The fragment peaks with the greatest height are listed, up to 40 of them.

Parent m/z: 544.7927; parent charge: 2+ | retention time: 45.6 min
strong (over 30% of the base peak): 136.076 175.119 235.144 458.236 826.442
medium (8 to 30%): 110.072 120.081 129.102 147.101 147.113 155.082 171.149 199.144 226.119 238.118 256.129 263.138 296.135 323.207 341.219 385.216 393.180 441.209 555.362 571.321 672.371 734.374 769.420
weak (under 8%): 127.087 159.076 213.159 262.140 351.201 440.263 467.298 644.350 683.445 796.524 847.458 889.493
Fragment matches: 127.087 -> int GP-CO, 136.076 -> immonium Y, 155.082 -> int GP, 175.119 -> y1, 235.144 -> a2, 238.118 -> int GPT-H2O, 256.129 -> int GPT, 263.138 -> b2, 385.216 -> y7²⁺, 441.209 -> y4-NH3, 458.236 -> y4, 571.321 -> y5, 672.371 -> y6, 769.420 -> y7, 826.442 -> y8
Proposed sequence: YVGPTIPADR (0.99)
Formula: C49H77N13O15 | Precursor error: +4.3 ppm | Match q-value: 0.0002 | Source protein: Intraflagellar transport protein 172 (IFT172, Q5DM57) | Precursor neutral mass: 1087.571 Da

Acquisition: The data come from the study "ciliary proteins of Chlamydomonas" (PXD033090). Organism(s): Chlamydomonas reinhardtii. Sample details: strain: 21gr (CC-1690, mt+); genotype: wild type; material: cilia. Enzyme: trypsin. Instrument: Q Exactive HF (fragmentation by HCD).